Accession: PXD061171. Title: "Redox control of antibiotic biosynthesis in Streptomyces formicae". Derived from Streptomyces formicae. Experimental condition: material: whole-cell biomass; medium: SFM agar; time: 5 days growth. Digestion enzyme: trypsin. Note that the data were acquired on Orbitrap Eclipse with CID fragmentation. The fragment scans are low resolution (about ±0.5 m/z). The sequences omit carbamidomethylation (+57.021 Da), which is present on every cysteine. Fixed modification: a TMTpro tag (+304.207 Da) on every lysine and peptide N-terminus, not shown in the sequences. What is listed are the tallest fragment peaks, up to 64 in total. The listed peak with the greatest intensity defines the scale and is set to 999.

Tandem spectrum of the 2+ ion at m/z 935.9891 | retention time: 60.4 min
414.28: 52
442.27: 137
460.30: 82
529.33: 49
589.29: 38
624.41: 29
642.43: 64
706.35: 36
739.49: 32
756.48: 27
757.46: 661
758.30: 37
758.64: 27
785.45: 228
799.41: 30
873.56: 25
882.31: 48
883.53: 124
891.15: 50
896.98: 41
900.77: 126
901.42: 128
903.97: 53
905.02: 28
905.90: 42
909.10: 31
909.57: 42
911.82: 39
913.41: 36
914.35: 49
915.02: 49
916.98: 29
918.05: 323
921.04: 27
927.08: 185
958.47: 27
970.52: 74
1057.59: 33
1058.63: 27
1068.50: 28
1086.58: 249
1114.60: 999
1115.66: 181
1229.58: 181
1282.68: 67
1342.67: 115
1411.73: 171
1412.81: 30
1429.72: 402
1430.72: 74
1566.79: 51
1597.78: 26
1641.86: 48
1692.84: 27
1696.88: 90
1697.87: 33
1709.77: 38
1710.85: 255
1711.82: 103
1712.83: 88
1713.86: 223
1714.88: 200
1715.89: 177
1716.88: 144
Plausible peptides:
#1 HSLDGSGQPVEWVR (confidence 0.99)
Modifications: only the fixed ones | Share of listed intensity explained: 65% | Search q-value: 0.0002 | Source protein: HTH-type transcriptional repressor DasR (KY5_5358c, A0A291QFT6) | Protein's organism: Streptomyces formicae
Annotated peaks:
414.28: 52 "a1"
442.27: 137 "b1"
460.30: 82 "y3"
529.33: 49 "b2"
589.29: 38 "y4"
624.41: 29 "b3-H2O"
642.43: 64 "b3"
706.35: 36 "?"
739.49: 32 "b4-H2O"
756.48: 27 "?"
757.46: 661 "b4"
758.30: 37 "b4 iso1"
758.64: 27 "?"
785.45: 228 "y6"
799.41: 30 "?"
873.56: 25 "a6"
882.31: 48 "?"
883.53: 124 "b6-H2O"
891.15: 50 "?"
896.98: 41 "?"
900.77: 126 "?"
901.42: 128 "b6"
903.97: 53 "?"
905.02: 28 "?"
905.90: 42 "?"
909.10: 31 "?"
909.57: 42 "?"
911.82: 39 "?"
913.41: 36 "y7"
914.35: 49 "?"
915.02: 49 "?"
916.98: 29 "?"
918.05: 323 "?"
921.04: 27 "?"
927.08: 185 "p-H2O^2"
958.47: 27 "b7"
970.52: 74 "y8"
1057.59: 33 "y9"
1058.63: 27 "?"
1068.50: 28 "b8-H2O"
1086.58: 249 "b8"
1114.60: 999 "y10"
1115.66: 181 "y10 iso1"
1229.58: 181 "y11"
1282.68: 67 "b10"
1342.67: 115 "y12"
1411.73: 171 "b11"
1412.81: 30 "b11 iso1"
1429.72: 402 "y13"
1430.72: 74 "y13 iso1"
1566.79: 51 "?"
1597.78: 26 "b12"
1641.86: 48 "?"
1692.84: 27 "?"
1696.88: 90 "b13"
1697.87: 33 "b13 iso1"
1709.77: 38 "?"
1710.85: 255 "?"
1711.82: 103 "?"
1712.83: 88 "?"
1713.86: 223 "?"
1714.88: 200 "?"
1715.89: 177 "?"
1716.88: 144 "?"